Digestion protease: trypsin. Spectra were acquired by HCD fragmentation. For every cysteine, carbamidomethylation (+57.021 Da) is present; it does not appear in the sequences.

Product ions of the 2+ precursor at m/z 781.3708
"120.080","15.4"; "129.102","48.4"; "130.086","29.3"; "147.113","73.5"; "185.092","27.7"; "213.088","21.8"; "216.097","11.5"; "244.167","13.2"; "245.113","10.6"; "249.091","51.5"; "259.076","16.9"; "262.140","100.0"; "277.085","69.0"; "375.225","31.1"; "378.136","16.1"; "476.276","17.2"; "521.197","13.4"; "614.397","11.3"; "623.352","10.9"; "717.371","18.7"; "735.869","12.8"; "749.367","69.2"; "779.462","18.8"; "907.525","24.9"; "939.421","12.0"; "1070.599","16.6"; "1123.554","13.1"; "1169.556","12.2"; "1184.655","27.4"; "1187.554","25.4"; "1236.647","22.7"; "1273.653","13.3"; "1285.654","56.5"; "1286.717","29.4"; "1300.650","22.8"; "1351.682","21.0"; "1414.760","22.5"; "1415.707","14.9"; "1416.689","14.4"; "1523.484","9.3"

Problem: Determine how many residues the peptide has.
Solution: The peptide is 12 residues long.

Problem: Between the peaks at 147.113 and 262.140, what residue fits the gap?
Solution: Here the gap is 115.027, a match for aspartate (D) with its residue mass of 115.027.

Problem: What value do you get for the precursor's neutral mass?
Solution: The value is 1560.727 Da, the product of (m/z − 1.00728) and 2.

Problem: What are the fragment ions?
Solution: 147.11 y1 +K | 262.14 y2 +D | 375.23 y3 +I | 476.28 y4 +T | 623.35 y5 +F | 1285.65 y10 | 277.09 b2 +M(ox)E | 378.14 b3 +T | 129.10 y1-H2O | 130.09 y1-NH3 | 245.11 y2-NH3 | 213.09 b2-CH4SO | 259.08 b2-H2O | 249.09 a2 | 749.37 precursor-CH4SO++ | 216.10 int(TN) | 120.08 imm(F)

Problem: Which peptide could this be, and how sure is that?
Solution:
1. M(ox)ETNYQRFTIDK (confidence 99%)

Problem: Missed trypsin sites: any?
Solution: After R7; 1 in total.

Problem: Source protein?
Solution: Elongator complex protein 1 (ELP1, O95163), residues 927 to 938.

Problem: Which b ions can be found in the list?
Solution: b2 and b3.